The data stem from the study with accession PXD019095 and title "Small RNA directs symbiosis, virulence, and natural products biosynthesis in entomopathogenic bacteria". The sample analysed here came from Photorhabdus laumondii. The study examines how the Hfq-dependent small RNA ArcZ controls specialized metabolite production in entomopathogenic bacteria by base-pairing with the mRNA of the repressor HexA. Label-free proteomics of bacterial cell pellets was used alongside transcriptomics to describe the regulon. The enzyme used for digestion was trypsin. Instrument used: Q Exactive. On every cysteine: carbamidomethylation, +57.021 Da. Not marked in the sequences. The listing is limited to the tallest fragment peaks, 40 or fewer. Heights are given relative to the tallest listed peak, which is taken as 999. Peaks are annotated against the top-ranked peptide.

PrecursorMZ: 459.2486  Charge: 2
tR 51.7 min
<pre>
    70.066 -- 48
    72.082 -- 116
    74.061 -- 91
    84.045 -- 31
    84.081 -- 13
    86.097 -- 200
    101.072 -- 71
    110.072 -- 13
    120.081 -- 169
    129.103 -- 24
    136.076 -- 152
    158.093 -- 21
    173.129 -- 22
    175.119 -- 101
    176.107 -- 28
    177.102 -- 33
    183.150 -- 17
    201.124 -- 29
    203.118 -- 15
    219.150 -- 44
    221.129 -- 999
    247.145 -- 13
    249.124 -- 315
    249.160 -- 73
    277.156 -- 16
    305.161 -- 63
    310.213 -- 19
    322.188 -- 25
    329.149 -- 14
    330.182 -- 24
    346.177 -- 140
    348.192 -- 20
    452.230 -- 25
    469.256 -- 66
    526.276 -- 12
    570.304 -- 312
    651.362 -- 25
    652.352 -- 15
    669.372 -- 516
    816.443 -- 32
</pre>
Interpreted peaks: a2 221.129, y5 669.372, b2 249.124, y4 570.304, F immonium 120.081, V immonium 72.082, y1 175.119, a1 74.061, y3 469.256, y2-NH3 305.161, internal FV-CO 219.150, y6 816.443, internal VT 201.124, y3-NH3 452.230, y5-H2O 651.362, y2 322.188, b3-H2O 330.182, internal VT-CO 173.129, y1-NH3 158.093, b3 348.192, y5-NH3 652.352, internal FV 247.145
Peptide: TFVTFFR
Certainty: 0.99
Not ruled out: none close
Modifications: none
Elemental formula: C46H64N10O10
Theoretical neutral mass: 916.4807 Da
Matched intensity: 77%
Backbone bonds with an ion: 6 of 6
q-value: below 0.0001
Source protein: Uncharacterized protein (GPY51_10650, A0A6L9JNF6)
Protein positions: 63-69
Organism: Photorhabdus laumondii
Precursor neutral mass: 916.483 Da
Stretches of unproven order: none